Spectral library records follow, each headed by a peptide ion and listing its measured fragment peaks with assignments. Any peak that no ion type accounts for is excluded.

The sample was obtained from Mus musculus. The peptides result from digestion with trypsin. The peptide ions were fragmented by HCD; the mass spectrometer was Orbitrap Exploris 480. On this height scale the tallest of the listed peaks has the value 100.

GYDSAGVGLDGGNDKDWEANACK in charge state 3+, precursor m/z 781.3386
1407.591,11 y13
1061.473,41 y21²⁺
1003.946,39 y20²⁺
960.430,31 y19²⁺
951.916,13 y19-NH3²⁺
924.915,95 y18²⁺
846.866,90 y16²⁺
821.359,16 y7
818.360,16 y15²⁺
775.338,11 precursor-H2O³⁺
761.820,31 y14²⁺
704.302,16 y13²⁺
506.235,8 y5
494.191,9 b5
423.154,12 b4
336.119,29 b3
331.123,13 DSAG internal
321.159,11 y3
250.123,13 y2
221.093,33 b2
203.067,8 DS internal
193.097,100 a2
136.076,49 imm(Y)
129.102,17 y1-H2O
Assignment confidence: firm, 99%

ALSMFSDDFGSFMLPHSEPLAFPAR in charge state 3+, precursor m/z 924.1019
1465.774,10 y13
1334.721,12 y12
1293.600,16 y23²⁺
1221.642,100 y11
1184.547,29 y21²⁺
1111.033,51 y20²⁺
1102.009,6 y20-H2O²⁺
1067.500,18 y19²⁺
1010.008,10 y18²⁺
987.528,14 y9
952.480,14 y17²⁺
900.497,6 y8
878.949,24 y16²⁺
850.438,10 y15²⁺
806.926,7 y14²⁺
771.457,24 y7
668.370,7 y12²⁺ iso1
667.866,6 y12²⁺
611.321,37 y11²⁺
561.311,5 y5
385.191,8 b4-H2O
366.148,10 SMF internal
343.210,15 y3
272.162,34 b3
254.151,28 b3-H2O
219.080,11 SM internal
201.124,4 LS internal
191.086,11 SM-CO internal
185.128,27 b2
175.119,5 y1
157.134,26 a2
120.081,20 imm(F)
Assignment confidence: good, 90%

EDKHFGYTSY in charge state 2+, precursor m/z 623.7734
1065.469,12 b9
1047.455,15 b9-H2O
978.426,18 b8
960.422,23 b8-H2O
877.387,24 b7
859.378,29 b7-H2O
849.391,12 a7
696.313,12 b6-H2O
657.300,17 b5
639.290,11 b5-H2O
614.763,36 precursor-H2O²⁺
533.235,12 b9²⁺
524.231,18 b9-H2O²⁺
510.233,15 b4
501.734,9 y8²⁺
493.218,11 y8-NH3²⁺
492.221,24 b4-H2O
480.714,15 b8-H2O²⁺
370.160,12 y3
285.133,9 HF internal
269.114,91 y2
251.103,10 y2-H2O
189.087,26 TS internal
182.081,100 y1
161.093,13 TS-CO internal
136.076,91 imm(Y)
120.081,17 imm(F)
110.071,18 imm(H)
Assignment confidence: firm, 99%

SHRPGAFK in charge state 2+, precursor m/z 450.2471
753.380,41 b7
725.383,40 a7
675.393,23 y6
658.367,10 y6-NH3
606.311,47 b6
578.319,16 a6
519.297,30 y5
441.736,22 precursor-NH3²⁺
406.731,20 y7²⁺
381.202,25 b3
377.195,9 b7²⁺
303.660,11 b6²⁺
294.182,15 y2
225.099,31 b2
147.113,79 y1
130.086,55 y1-NH3
129.102,100 y1-H2O
120.081,33 imm(F)
112.088,7 imm(R-NH3)
110.071,100 imm(H)
Assignment confidence: good, 95%